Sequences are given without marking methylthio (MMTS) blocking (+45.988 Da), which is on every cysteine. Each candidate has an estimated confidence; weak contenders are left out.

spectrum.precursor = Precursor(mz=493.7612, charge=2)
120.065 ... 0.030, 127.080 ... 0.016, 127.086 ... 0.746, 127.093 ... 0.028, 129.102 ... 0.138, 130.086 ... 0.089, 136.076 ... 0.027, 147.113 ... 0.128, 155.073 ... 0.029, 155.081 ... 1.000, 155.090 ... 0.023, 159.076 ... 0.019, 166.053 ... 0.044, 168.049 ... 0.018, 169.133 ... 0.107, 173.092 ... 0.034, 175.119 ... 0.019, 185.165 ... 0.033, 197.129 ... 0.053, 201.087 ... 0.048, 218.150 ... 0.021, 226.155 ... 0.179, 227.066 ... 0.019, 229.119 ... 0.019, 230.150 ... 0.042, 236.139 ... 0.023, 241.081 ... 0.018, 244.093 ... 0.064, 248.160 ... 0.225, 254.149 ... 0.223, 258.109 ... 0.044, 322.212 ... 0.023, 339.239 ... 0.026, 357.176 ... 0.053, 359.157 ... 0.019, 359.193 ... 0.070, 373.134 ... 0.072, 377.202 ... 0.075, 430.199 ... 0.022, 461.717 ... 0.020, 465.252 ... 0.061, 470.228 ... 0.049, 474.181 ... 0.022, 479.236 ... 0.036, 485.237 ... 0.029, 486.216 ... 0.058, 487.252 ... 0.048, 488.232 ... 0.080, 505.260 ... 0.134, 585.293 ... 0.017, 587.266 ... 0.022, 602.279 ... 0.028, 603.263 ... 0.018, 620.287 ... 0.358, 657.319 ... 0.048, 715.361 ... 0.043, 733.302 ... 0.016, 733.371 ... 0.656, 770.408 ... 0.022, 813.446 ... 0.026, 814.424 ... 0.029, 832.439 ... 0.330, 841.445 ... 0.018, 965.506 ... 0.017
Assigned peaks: 147.113 y1, 248.160 y2, 377.202 y3, 505.260 y4, 620.287 y5, 733.371 y6, 832.439 y7, 465.252 y8++, 155.081 b2, 254.149 b3, 129.102 y1-H2O, 130.086 y1-NH3, 230.150 y2-H2O, 359.193 y3-H2O, 487.252 y4-H2O, 488.232 y4-NH3, 602.279 y5-H2O, 603.263 y5-NH3, 715.361 y6-H2O, 814.424 y7-H2O, 236.139 b3-H2O, 127.086 a2, 226.155 a3, 169.133 int(PV-CO), 197.129 int(PV), 229.119 int(ID), 244.093 int(DQ), 258.109 int(QE), 357.176 int(IDQ), 359.157 int(QET), 373.134 int(DQE), 474.181 int(DQET), 486.216 int(IDQE)
Best candidate: GPVIDQETK, probability 99%
Modified residues: none | Chemical formula: C42H71N11O16 | Calculated monoisotopic mass: 985.5080 Da | Intensity explained: 87% | Protein: AAA+ ATPase domain-containing protein (AXG93_312s1050, A0A176W931) | Position in protein: 213-221

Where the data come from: The origin of the sample is Marchantia polymorpha. The peptides result from digestion with trypsin. Fragment spectra were generated by HCD and measured on Orbitrap Exploris 480.